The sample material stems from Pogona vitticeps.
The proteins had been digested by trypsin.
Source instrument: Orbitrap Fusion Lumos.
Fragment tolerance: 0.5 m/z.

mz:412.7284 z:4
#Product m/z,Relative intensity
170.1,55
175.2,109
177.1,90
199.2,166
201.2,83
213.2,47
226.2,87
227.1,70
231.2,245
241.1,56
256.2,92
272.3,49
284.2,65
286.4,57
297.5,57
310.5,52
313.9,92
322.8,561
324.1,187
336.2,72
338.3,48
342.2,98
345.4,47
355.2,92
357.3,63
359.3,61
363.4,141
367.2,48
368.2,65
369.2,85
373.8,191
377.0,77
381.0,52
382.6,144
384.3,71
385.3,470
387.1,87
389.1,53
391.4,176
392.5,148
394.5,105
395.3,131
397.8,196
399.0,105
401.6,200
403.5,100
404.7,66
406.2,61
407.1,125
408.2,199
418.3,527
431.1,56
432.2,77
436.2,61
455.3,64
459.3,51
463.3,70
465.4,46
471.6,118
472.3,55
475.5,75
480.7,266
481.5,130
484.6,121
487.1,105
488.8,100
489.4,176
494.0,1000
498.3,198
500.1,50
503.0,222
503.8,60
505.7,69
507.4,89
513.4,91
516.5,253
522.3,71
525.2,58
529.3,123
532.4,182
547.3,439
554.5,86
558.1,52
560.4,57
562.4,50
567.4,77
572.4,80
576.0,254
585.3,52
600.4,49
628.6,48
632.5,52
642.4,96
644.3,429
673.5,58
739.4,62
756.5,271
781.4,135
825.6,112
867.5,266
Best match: RVELSGPKHPEGVSR (99%)
Modified residues: none | Error: -0.5 ppm | Explained intensity: 43% | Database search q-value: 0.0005 | Protein: Septin-9 isoform X1 (SEPTIN9, A0A6J0T3T9) | Position in protein: 95-109 | Measured neutral mass: 1646.884 Da | Residues the ladder does not order: R1-V2, G12-S14
Marked peaks: 175.2 = y1 | 256.2 = b2 | 322.8 = y6++ | 357.3 = a3 | 367.2 = b3-H2O | 385.3 = b3 | 391.4 = y7++ | 418.3 = y4 | 455.3 = y8++ | 494.0 = b9-H2O++ | 498.3 = b4 | 503.0 = b9++ | 529.3 = y5-H2O | 532.4 = y10++ | 547.3 = y5 | 576.0 = y11++ | 585.3 = b5 | 632.5 = y12++ | 642.4 = b6 | 644.3 = y6 | 739.4 = b7 | 781.4 = y7 | 867.5 = b8